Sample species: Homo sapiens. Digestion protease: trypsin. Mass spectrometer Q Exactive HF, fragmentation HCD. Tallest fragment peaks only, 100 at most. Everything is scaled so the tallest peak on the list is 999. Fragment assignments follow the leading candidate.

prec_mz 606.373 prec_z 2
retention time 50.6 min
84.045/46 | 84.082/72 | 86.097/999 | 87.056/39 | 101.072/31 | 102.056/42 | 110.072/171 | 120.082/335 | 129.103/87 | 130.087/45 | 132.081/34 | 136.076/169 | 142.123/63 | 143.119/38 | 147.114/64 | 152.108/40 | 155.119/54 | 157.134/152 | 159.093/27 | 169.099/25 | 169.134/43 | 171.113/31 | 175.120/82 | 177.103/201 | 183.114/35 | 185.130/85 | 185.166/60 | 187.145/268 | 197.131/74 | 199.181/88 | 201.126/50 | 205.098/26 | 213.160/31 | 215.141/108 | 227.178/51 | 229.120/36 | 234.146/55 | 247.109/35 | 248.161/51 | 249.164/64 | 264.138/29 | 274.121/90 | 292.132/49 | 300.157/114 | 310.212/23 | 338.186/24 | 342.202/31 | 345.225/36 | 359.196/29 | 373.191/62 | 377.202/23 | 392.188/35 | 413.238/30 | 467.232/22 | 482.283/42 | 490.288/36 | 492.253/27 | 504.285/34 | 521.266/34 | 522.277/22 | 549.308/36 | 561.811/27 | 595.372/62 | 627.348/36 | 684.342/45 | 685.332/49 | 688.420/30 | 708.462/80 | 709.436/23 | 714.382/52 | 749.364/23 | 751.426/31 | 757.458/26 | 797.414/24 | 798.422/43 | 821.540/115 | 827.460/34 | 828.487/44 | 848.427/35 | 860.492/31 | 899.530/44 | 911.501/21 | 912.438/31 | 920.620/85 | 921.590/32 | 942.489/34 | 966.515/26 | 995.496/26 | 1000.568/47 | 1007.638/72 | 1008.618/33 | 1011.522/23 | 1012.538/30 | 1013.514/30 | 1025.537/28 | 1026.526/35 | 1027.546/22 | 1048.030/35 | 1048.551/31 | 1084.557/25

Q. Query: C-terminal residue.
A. R = arginine.

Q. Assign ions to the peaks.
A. y1 = 175.120; y3 = 345.225; y4 = 482.283; y5 = 595.372; y6 = 708.462; y7 = 821.540; y8 = 920.620; y9 = 1007.638; b1 = 205.098; b2 = 292.132; b4 = 504.285; b2-H2O = 274.121; b3-H2O = 373.191; a1 = 177.103; a2 = 264.138; int GI-CO = 143.119; int GI = 171.113; int VL-CO = 185.166; int LL-CO = 199.181; int VL = 213.160; int LL = 227.178; immonium L/I = 86.097; immonium H = 110.072; immonium F = 120.082

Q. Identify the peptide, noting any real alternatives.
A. [Carbamidomethyl]-FSVLLLHGIR, probability 0.85

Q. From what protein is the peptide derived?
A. Putative protein-lysine deacylase ABHD14B (ABHD14B, Q96IU4), residues 33 to 42.